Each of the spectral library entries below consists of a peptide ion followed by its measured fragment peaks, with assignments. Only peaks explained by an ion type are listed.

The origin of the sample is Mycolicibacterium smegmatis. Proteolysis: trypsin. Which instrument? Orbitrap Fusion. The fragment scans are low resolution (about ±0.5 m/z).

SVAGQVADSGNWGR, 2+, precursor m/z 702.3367
169.07 = 121 <b2-H2O+>
175.11 = 295 <y1+>
187.11 = 487 <b2+>
230.11 = 85 <a3+>
232.20 = 95 <y2+>
240.14 = 110 <b3-H2O+>
258.15 = 193 <b3+>
297.25 = 77 <b4-H2O+>
418.23 = 122 <y3+>
425.23 = 102 <b5-H2O+>
443.16 = 109 <b5+>
589.21 = 183 <y5+>
676.32 = 738 <y6+>
677.23 = 184 <y6+ iso1>
791.37 = 439 <y7+>
792.18 = 108 <y7+ iso1>
862.38 = 999 <y8+>
863.43 = 348 <y8+ iso1>
872.39 = 76 <b10+>
961.47 = 611 <y9+>
962.41 = 185 <y9+ iso1>
1072.54 = 79 <y10-NH3+>
1089.61 = 78 <y10+>
1146.57 = 227 <y11+>
1147.65 = 99 <y11+ iso1>
1217.61 = 278 <y12+>
1218.63 = 123 <y12+ iso1>
Certainty: confident

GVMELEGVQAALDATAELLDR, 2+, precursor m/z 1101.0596
175.11 = 999 <y1+>
417.20 = 867 <b4+>
516.33 = 434 <y4+>
815.40 = 371 <b8+>
817.41 = 370 <y7+>
888.33 = 523 <y8+>
889.44 = 368 <y8+ iso1>
1003.48 = 392 <y9+>
1091.84 = 474 <parent-H2O++>
1116.57 = 712 <y10+>
1187.58 = 811 <y11+>
1258.67 = 905 <y12+>
1386.77 = 837 <y13+>
Certainty: confident